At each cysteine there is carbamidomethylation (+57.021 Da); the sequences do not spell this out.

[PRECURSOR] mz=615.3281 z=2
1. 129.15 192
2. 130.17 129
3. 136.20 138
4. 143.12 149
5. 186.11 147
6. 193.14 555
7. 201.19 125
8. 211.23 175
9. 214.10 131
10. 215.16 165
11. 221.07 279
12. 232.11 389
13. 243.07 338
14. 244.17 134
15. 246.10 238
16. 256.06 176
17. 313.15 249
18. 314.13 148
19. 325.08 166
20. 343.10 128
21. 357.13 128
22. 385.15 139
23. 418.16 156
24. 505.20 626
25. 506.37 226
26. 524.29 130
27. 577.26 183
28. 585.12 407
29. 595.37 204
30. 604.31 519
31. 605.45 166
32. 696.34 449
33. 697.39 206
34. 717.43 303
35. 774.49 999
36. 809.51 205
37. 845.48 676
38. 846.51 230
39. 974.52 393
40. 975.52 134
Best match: AAIEAGLVSADGR [0.99]
PTMs: none
Monoisotopic mass: 1228.6412 Da
Bonds covered: 9 of 12
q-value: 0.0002
Neutral mass: 1228.642 Da
Order not fixed by the main ion series: A10-D11, G12-R13
Ion assignments: [(143.12, "b2"), (214.10, "y2-18"), (215.16, "y2-17"), (232.11, "y2"), (256.06, "b3"), (357.13, "a4"), (385.15, "b4"), (418.16, "y4"), (505.20, "y5"), (506.37, "y5+i"), (604.31, "y6"), (605.45, "y6+i"), (717.43, "y7"), (774.49, "y8"), (845.48, "y9"), (846.51, "y9+i"), (974.52, "y10"), (975.52, "y10+i")]

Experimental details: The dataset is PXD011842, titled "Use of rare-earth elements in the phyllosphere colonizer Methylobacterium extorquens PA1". Biological source: Methylorubrum extorquens PA1. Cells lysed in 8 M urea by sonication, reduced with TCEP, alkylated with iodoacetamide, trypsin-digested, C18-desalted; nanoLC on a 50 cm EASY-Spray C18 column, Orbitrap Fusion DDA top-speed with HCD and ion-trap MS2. Digestion of the proteins employed trypsin. Fragmentation: HCD; instrument: Orbitrap Fusion. MS2 resolution: low (0.5 m/z tolerance).